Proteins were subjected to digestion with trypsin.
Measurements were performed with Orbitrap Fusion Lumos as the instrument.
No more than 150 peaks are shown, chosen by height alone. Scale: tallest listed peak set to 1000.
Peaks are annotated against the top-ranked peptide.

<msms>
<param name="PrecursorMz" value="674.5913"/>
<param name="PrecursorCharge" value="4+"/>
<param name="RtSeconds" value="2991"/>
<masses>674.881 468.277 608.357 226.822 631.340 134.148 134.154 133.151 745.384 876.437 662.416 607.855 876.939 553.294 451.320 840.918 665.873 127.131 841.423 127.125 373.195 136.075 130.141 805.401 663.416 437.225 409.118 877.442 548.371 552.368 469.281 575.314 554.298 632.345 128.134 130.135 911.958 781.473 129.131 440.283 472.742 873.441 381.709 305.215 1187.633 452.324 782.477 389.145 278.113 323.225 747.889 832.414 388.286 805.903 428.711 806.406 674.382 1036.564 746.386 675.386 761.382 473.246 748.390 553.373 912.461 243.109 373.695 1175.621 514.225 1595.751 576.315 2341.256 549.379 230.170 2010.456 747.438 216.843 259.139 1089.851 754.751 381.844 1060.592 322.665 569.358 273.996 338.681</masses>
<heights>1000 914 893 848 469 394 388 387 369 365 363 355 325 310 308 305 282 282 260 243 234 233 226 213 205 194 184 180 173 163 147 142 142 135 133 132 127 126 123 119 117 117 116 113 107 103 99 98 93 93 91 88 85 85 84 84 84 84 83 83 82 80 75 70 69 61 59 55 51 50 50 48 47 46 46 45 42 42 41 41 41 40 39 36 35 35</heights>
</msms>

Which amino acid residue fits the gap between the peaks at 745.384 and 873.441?
The gap is 128.057, which matches glutamine (Q), residue mass 128.059.

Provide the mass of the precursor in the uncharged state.
Neutral mass: 2694.336 Da; formula: (m/z − 1.00728) × 4.

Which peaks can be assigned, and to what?
575.314 y5
761.382 y7 +AD
832.414 y8 +A
747.889 y11²⁺ +DDK[+304.2071]
805.401 y12²⁺ +D
840.918 y13²⁺ +A
876.437 y14²⁺ +A
911.958 y15²⁺ +A
468.277 b1 +[+304.2071]-Y
631.340 b2 +Y
745.384 b3 +N
873.441 b4 +Q
259.139 y2-NH3
440.283 a1
136.075 Y immonium
305.215 intact tag
127.125 reporter
127.131 reporter
128.134 reporter
129.131 reporter
130.135 reporter
130.141 reporter
133.151 reporter
134.148 reporter
134.154 reporter
469.281 b1 M+1
576.315 y5 M+1
632.345 b2 M+1
746.386 b3 M+1
748.390 y11²⁺ M+1
805.903 y12²⁺ M+1
806.406 y12²⁺ M+2
841.423 y13²⁺ M+1
876.939 y14²⁺ M+1
877.442 y14²⁺ M+2
912.461 y15²⁺ M+1

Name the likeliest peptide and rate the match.
[+304.2071]-YYNQAAADDDK[+304.2071]AADEAVTR
Assignment confidence: 99%
Could also be: none close

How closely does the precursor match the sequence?
Since the calculated m/z is 674.5918, the error works out to -0.8 ppm.